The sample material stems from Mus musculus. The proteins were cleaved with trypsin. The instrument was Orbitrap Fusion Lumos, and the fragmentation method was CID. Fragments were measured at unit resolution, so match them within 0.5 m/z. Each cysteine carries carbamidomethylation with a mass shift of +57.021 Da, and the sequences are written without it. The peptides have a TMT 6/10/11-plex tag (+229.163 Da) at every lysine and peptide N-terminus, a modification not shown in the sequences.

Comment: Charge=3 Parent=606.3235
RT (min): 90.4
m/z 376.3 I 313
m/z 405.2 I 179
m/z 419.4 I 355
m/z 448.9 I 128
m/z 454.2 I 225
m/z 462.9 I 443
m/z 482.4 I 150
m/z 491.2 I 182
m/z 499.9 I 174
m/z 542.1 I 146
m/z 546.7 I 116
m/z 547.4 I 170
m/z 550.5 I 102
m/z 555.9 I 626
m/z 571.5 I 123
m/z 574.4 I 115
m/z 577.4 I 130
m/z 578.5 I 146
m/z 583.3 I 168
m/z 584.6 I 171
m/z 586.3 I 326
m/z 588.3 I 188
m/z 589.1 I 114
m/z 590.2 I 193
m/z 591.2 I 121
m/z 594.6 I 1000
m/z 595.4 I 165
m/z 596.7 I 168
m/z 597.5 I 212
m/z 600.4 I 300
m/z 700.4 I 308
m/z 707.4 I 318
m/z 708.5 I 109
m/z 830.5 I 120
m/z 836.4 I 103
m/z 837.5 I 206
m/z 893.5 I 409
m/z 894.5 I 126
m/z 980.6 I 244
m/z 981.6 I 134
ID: LNENHSGELW[Dioxidation]K
P(correct): 90%
Other possibilities: none found
Formula: C74[13C]8H127N19[15N]2O25
Monoisotopic mass: 1815.9521 Da
Bonds covered: 7 of 10
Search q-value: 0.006
Neutral mass: 1815.949 Da
Fragment annotation: 376.3: y1; 419.4: b5^2; 462.9: b6^2; 491.2: b7^2 or y6^2; 550.5: y7-H2O^2; 555.9: b8^2; 577.4: y2-NH3; 586.3: b3; 600.4: p-H2O^3; 700.4: b4; 707.4: y3; 708.5: y3 13C; 836.4: y4; 837.5: b5; 893.5: y5; 894.5: y5 13C; 980.6: y6